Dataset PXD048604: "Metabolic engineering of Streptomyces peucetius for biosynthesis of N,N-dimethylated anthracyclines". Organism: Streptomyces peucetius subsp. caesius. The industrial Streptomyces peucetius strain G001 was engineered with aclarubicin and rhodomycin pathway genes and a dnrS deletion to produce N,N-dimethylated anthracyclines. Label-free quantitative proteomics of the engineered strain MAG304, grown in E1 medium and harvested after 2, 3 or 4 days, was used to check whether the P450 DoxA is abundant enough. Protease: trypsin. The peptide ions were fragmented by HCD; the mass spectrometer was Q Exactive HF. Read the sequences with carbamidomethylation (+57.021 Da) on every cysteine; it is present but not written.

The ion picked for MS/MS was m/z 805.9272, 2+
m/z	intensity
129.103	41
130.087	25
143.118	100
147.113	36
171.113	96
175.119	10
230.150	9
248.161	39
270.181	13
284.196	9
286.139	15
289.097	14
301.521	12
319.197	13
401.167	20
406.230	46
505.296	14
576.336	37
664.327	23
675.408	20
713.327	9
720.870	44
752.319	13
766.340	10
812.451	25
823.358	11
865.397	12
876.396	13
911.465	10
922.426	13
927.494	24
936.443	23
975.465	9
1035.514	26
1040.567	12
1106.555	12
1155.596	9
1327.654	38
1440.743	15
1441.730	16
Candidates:
  AVLGDDLDHVAVSATK | near certain
Modified residues: none
Calculated mass: 1609.8312 Da
Share of listed intensity explained: 84%
Observed mass: 1609.840 Da
Stretches of unproven order: A1-V2, G4-D5
Fragment assignments:
129.103	41	y(1)-H2O+
130.087	25	y(1)-NH3+
143.118	100	a(2)+
147.113	36	y(1)+
171.113	96	b(2)+
175.119	10	n/a
230.150	9	y(2)-H2O+
248.161	39	y(2)+
270.181	13	int(VLG)
284.196	9	b(3)+
286.139	15	int(LGD)
289.097	14	n/a
301.521	12	n/a
319.197	13	y(3)+
401.167	20	int(LGDD)
406.230	46	y(4)+
505.296	14	y(5)+
576.336	37	y(6)+
664.327	23	y(13)++
675.408	20	y(7)+
713.327	9	n/a
720.870	44	y(14)++
752.319	13	n/a
766.340	10	n/a
812.451	25	y(8)+
823.358	11	n/a
865.397	12	n/a
876.396	13	n/a
911.465	10	n/a
922.426	13	n/a
927.494	24	y(9)+
936.443	23	b(9)+
975.465	9	n/a
1035.514	26	b(10)+
1040.567	12	y(10)+
1106.555	12	b(11)+
1155.596	9	y(11)+
1327.654	38	y(13)+
1440.743	15	y(14)+
1441.730	16	n/a